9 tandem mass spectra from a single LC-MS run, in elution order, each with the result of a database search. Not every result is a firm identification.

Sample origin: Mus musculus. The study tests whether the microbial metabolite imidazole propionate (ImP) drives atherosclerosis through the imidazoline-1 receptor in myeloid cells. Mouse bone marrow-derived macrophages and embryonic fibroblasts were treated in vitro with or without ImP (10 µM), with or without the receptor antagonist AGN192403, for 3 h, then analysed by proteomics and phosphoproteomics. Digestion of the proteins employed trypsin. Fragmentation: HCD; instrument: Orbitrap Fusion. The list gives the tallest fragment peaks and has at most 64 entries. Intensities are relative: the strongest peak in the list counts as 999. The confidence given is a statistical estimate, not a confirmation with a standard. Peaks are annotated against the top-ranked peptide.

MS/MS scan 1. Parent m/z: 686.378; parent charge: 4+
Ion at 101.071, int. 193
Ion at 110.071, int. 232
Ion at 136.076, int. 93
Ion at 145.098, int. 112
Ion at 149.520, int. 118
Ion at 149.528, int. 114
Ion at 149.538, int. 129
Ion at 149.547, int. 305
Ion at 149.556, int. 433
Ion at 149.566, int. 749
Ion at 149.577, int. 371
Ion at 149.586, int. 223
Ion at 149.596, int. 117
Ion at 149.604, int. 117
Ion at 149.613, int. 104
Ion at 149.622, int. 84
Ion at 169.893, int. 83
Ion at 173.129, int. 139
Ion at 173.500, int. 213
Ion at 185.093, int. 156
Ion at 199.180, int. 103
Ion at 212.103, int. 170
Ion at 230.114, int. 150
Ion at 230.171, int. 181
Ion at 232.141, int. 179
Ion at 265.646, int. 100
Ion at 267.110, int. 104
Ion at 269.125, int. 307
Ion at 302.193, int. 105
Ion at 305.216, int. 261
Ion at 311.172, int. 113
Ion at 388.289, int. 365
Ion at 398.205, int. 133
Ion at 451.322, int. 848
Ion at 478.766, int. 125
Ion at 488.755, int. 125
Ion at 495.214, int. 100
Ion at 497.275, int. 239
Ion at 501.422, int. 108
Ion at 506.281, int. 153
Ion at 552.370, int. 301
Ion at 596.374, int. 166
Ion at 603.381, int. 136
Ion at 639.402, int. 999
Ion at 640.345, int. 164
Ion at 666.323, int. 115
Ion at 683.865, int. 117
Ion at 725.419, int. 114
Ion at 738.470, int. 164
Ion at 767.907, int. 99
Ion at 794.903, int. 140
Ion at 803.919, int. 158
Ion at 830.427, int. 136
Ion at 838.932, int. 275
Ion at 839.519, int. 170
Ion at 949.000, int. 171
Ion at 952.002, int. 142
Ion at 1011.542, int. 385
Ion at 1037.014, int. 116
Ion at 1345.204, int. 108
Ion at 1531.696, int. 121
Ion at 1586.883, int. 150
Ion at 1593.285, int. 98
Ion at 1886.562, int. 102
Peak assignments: 101.071 (imm(Q)), 136.076 (imm(Y)), 212.103 (internal-SAA-H2O), 230.114 (internal-SAA), 269.125 (b3-H2O), 305.216 (whole tag), 398.205 (internal-PSAAA), 451.322 (y1), 497.275 (b6-H2O^2+), 506.281 (b6^2+), 552.370 (y2), 639.402 (y3), 640.345 (b9^2+), 725.419 (internal-EYK[TMTpro]), 738.470 (y4), 767.907 (b12^2+), 794.903 (b13-NH3^2+), 830.427 (b14-NH3^2+), 838.932 (b14^2+), 839.519 (y5), 1011.542 (b6)
Assignment: TGQEYK[TMTpro]PGNPSAAAVQTVSTK[TMTpro] (confidence 0.85)
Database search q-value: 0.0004

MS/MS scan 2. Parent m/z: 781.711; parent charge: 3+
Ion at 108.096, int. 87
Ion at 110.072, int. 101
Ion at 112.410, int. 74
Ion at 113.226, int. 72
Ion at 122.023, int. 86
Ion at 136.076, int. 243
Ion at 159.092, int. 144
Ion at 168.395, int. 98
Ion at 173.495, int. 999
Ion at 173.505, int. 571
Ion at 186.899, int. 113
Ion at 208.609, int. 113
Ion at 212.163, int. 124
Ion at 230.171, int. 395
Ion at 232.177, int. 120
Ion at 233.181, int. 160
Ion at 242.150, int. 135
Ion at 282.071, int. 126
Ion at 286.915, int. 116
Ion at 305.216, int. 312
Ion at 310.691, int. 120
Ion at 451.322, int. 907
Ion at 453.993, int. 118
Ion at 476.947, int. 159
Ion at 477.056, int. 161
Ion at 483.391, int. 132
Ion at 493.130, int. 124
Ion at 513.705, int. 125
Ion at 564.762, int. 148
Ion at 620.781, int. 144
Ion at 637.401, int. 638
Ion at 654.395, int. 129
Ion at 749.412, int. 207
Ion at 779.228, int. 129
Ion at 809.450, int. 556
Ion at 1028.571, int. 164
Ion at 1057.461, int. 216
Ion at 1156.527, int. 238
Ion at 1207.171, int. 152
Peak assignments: 110.072 (imm(H)), 136.076 (imm(Y)), 159.092 (imm(W)), 242.150 (b2), 305.216 (whole tag), 310.691 (y2-NH3^2+), 451.322 (y1), 620.781 (b11-NH3^2+), 637.401 (y2), 809.450 (y4), 1057.461 (b9), 1156.527 (b10)
Assignment: IQSTLHC[Carbamidomethyl]C[Carbamidomethyl]GVTNYGDWK[TMTpro] (confidence 0.90)
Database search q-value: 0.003

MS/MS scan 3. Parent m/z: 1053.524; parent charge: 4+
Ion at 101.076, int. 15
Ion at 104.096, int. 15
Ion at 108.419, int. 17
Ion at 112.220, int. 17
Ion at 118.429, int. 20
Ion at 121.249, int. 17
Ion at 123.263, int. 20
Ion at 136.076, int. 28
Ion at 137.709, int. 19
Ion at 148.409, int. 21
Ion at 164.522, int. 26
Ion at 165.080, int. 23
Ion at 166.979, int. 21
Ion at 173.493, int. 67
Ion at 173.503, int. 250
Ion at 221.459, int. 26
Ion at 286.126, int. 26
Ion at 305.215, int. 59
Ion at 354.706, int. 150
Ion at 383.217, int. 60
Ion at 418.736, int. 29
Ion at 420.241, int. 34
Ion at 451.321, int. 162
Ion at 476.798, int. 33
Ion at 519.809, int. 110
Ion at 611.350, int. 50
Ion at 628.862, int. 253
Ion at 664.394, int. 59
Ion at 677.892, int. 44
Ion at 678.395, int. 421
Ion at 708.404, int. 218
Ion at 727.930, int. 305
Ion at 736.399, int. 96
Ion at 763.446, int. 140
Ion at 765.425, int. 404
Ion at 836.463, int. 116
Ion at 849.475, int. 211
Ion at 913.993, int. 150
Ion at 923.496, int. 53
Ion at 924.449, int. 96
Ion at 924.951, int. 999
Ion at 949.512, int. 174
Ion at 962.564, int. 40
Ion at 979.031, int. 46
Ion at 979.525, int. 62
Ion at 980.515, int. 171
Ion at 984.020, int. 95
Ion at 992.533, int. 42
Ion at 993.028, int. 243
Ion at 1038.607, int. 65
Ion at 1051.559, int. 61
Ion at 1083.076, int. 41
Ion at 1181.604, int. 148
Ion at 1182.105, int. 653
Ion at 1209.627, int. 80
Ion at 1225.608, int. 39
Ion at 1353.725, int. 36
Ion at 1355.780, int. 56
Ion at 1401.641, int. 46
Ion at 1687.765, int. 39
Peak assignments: 305.215 (whole tag), 354.706 (y3^2+), 383.217 (y4^2+), 418.736 (y5^2+), 420.241 (b1), 451.321 (y1), 519.809 (b4^2+), 611.350 (y2), 628.862 (b6^2+), 678.395 (b7^2+), 708.404 (y3), 727.930 (b8^2+), 763.446 (b9^2+), 765.425 (y4), 836.463 (y5), 849.475 (b11^2+), 913.993 (b12^2+), 923.496 (y6), 949.512 (b13^2+), 980.515 (y7), 984.020 (b14-H2O^2+), 993.028 (b14^2+), 1038.607 (b4), 1051.559 (y8), 1083.076 (b16-H2O^2+), 1209.627 (y10), 1355.780 (b7)
Assignment: [TMTpro]-DK[TMTpro]ADFAVVAGDEASPTTGGSSGENEGTAGSAGPC[Carbamidomethyl]K[TMTpro] via the M+1 peak (confidence 0.95)
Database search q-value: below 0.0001

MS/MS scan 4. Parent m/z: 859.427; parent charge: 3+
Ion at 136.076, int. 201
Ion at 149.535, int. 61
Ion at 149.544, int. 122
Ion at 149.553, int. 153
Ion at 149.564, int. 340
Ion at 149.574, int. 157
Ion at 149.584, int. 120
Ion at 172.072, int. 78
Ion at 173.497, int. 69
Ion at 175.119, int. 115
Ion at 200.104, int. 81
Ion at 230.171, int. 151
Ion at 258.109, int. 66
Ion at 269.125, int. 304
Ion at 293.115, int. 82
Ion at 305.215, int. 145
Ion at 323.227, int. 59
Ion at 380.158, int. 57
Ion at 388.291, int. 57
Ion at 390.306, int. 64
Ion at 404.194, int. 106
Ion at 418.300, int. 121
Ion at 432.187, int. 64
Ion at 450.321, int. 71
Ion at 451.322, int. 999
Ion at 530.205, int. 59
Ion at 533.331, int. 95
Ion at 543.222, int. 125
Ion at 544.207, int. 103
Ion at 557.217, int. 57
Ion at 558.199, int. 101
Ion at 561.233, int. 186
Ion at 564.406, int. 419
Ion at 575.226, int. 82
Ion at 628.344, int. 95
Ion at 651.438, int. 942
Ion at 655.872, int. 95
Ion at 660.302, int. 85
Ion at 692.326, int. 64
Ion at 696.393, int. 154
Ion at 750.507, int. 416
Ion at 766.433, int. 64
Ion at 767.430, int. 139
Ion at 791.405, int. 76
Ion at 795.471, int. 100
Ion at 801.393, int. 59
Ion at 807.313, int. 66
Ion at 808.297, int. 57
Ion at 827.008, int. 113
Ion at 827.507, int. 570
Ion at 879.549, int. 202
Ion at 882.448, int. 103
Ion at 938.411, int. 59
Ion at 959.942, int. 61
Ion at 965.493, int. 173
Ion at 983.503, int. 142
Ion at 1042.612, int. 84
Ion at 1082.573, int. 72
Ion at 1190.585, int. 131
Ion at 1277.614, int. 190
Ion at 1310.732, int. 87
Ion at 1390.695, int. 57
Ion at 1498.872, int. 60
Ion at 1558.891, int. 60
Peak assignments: 136.076 (imm(Y)), 172.072 (b2), 200.104 (internal-AQ), 258.109 (internal-QE), 269.125 (internal-PGN), 293.115 (internal-YE), 305.215 (whole tag), 432.187 (internal-PGNY), 451.322 (y1), 557.217 (b6-H2O), 558.199 (b6-NH3), 561.233 (internal-PGNYE), 564.406 (y2), 575.226 (b6), 651.438 (y3), 655.872 (y9^2+), 660.302 (internal-PGNYEV), 750.507 (y4), 807.313 (b8-H2O), 808.297 (b8-NH3), 879.549 (y5), 938.411 (b9), 1042.612 (y6), 1310.732 (y9)
Assignment: NGSC[Carbamidomethyl]GVSYIAQEPGNYEVSIK[TMTpro] (confidence 0.99)
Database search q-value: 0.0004

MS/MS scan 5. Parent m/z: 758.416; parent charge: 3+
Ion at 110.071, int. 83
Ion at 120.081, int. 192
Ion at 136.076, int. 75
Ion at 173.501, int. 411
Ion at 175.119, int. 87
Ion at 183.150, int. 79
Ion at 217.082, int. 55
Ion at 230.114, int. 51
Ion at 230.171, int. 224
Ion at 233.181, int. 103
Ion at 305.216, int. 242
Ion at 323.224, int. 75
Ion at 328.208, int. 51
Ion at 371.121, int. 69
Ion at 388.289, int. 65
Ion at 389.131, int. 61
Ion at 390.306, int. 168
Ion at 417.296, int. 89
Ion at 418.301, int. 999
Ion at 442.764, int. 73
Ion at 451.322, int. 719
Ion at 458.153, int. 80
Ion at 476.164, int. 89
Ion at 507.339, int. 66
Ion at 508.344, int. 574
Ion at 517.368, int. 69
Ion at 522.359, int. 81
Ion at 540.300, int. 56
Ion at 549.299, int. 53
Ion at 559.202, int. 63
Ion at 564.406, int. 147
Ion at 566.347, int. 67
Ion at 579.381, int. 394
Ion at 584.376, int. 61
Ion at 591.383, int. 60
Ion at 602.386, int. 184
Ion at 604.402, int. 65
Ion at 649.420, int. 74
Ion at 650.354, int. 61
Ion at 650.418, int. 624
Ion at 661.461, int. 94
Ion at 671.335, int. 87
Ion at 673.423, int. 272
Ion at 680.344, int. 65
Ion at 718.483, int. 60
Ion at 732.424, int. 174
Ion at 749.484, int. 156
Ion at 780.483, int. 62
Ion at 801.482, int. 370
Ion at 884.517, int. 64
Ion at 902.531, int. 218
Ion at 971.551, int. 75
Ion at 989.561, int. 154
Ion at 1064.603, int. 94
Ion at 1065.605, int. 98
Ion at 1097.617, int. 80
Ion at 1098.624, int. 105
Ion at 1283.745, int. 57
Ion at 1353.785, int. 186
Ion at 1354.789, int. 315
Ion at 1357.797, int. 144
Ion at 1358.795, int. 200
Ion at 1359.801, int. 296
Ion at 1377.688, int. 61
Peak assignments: 120.081 (imm(F)), 217.082 (internal-TD), 230.114 (internal-QT), 305.216 (whole tag), 389.131 (internal-N[Deamidated]GTD), 390.306 (a1), 418.301 (b1), 451.322 (y1), 508.344 (y2), 579.381 (y3), 584.376 (b3-H2O), 602.386 (b3), 650.418 (y4), 673.423 (b4), 749.484 (y5), 801.482 (b5), 884.517 (b6-H2O), 902.531 (b6), 971.551 (b7-H2O), 989.561 (b7), 1377.688 (b11)
Assignment: [TMTpro]-LPSAQTSN[Deamidated]GTDFVAAGK[TMTpro] (confidence 0.85)

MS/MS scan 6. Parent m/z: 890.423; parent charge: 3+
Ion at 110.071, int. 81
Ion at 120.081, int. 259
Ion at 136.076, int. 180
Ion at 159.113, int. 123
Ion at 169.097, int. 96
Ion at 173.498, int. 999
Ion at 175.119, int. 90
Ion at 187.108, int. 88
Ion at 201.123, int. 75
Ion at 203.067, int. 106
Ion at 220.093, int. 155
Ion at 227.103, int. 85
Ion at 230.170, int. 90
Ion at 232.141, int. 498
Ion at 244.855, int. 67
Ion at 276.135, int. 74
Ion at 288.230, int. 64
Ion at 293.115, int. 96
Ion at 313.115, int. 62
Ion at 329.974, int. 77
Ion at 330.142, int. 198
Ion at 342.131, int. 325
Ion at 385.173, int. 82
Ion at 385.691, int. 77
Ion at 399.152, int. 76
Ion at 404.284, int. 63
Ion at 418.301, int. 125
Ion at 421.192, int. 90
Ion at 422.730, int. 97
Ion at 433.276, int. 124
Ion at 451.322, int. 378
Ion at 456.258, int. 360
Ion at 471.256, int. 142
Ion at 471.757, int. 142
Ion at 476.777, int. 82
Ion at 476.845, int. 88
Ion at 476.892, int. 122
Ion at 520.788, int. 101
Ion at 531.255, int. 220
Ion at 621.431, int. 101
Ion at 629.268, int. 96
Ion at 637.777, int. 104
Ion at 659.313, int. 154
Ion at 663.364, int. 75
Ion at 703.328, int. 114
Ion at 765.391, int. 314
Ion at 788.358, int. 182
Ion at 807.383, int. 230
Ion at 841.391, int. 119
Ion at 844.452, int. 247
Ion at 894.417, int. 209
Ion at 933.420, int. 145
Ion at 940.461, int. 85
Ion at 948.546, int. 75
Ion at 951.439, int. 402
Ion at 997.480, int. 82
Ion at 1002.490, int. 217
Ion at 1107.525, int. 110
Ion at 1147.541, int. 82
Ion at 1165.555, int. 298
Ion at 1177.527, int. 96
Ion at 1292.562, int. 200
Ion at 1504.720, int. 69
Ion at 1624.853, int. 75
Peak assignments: 136.076 (imm(Y)), 175.119 (y1), 232.141 (y2), 330.142 (y3-NH3), 342.131 (internal-PED), 399.152 (internal-GPED), 531.255 (y5), 659.313 (y6), 788.358 (y7), 807.383 (b5), 894.417 (b6), 933.420 (b7-H2O), 951.439 (b7), 1002.490 (y9), 1147.541 (y10-H2O), 1165.555 (y10), 1177.527 (b9), 1292.562 (b10), 1504.720 (b12)
Assignment: [TMTpro]-GTDNDSGPEDLVYTIEQPSN[Deamidated]GR (confidence 0.99)
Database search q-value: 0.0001

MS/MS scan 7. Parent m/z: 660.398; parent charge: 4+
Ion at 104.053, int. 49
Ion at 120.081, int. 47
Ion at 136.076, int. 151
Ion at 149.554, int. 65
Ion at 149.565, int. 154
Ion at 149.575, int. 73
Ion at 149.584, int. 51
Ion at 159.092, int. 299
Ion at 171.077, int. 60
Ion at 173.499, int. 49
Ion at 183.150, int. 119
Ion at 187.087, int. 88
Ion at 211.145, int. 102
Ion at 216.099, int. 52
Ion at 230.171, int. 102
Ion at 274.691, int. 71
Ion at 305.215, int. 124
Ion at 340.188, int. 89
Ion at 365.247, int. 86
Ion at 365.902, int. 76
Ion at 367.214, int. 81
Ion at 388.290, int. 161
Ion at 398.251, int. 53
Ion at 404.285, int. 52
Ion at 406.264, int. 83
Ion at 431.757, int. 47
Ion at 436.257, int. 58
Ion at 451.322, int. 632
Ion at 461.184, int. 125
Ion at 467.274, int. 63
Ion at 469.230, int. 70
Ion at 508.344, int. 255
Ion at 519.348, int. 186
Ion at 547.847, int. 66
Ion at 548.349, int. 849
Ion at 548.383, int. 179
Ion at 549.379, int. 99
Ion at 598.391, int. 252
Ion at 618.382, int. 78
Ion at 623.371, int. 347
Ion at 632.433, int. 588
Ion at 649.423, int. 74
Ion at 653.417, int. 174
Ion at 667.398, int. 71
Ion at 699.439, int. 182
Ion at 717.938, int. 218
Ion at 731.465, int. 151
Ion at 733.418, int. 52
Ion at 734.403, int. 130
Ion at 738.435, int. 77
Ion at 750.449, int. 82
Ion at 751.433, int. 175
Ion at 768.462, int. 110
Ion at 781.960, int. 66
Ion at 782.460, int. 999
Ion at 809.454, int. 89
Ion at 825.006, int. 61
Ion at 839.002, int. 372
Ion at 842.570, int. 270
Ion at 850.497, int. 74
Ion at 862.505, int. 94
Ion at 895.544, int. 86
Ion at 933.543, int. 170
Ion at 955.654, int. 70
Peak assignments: 104.053 (imm(M)), 305.215 (whole tag), 340.188 (internal-PIE), 367.214 (y4-NH3^2+), 436.257 (b1), 451.322 (y1), 469.230 (internal-PIEE), 508.344 (y2), 548.349 (b4^2+), 653.417 (b6^2+), 717.938 (b7^2+), 733.418 (y4-NH3), 750.449 (y4), 782.460 (b8^2+), 839.002 (b9^2+), 895.544 (b10^2+)
Assignment: [TMTpro]-MLNK[TMTpro]PIEEIIVQNGK[TMTpro] (confidence 0.99)
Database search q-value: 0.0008

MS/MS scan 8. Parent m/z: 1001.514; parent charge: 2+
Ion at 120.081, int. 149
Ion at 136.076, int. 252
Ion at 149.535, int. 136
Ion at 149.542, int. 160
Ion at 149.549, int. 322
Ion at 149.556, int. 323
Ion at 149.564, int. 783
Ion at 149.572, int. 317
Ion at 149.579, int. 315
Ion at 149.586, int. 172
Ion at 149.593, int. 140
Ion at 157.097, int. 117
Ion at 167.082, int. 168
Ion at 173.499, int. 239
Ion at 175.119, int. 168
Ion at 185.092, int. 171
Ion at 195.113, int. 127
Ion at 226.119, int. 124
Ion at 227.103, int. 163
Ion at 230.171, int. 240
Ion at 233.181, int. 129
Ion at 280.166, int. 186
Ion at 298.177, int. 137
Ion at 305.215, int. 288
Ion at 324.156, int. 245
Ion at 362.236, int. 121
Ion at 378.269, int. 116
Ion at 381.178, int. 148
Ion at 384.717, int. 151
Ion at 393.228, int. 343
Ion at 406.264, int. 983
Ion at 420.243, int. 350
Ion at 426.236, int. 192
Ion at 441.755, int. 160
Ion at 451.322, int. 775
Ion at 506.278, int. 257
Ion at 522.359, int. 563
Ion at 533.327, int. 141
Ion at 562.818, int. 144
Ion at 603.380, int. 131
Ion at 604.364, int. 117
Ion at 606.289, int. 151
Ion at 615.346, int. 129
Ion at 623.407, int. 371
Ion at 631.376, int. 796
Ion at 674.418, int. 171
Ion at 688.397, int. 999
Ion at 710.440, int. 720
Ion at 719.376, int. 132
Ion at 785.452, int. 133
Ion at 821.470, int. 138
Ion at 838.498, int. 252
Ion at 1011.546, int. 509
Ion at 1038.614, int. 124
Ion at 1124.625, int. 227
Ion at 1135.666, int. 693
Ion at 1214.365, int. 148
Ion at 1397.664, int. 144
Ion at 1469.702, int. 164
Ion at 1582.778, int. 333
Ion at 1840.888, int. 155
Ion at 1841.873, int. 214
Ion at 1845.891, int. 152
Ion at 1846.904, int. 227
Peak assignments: 136.076 (imm(Y)), 175.119 (y1), 305.215 (whole tag), 420.243 (b1), 533.327 (b2), 604.364 (b3), 615.346 (y5), 1397.664 (y11)
Assignment: [TMTpro]-DLAYC[Carbamidomethyl]MSQLPLTER via the M+1 peak (confidence 0.60)

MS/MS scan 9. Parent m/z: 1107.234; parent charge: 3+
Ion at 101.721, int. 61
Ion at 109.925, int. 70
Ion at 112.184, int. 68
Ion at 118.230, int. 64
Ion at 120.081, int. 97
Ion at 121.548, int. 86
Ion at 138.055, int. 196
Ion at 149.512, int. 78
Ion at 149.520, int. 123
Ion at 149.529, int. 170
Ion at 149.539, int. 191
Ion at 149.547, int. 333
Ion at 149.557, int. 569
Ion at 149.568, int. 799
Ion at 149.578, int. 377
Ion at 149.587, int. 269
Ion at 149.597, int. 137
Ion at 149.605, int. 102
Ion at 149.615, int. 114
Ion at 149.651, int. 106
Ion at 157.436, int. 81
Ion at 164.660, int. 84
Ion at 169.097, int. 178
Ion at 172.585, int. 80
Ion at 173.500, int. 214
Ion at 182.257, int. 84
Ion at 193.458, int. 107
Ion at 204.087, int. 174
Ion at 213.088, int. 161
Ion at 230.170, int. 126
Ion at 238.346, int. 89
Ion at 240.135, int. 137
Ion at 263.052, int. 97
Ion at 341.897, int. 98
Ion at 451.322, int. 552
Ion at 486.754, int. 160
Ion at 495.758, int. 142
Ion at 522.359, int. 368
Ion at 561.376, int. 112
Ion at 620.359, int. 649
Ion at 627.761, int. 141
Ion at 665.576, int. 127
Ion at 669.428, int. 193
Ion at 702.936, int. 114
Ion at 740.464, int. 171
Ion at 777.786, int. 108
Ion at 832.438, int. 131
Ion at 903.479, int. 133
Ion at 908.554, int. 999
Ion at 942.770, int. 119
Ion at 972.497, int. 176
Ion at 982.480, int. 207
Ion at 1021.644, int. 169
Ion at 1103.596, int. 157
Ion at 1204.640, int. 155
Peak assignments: 120.081 (imm(F)), 240.135 (internal-PAA), 451.322 (y1), 522.359 (y2), 620.359 (b3), 669.428 (y3), 740.464 (y4), 832.438 (b5), 903.479 (b6), 908.554 (y6), 972.497 (b7-H2O), 1021.644 (y7), 1103.596 (b8), 1204.640 (b9)
Assignment: [TMTpro]-SLDPDASLTSFDEVDSGEQLPAAFAK[TMTpro] via the M+1 peak (confidence 0.90)
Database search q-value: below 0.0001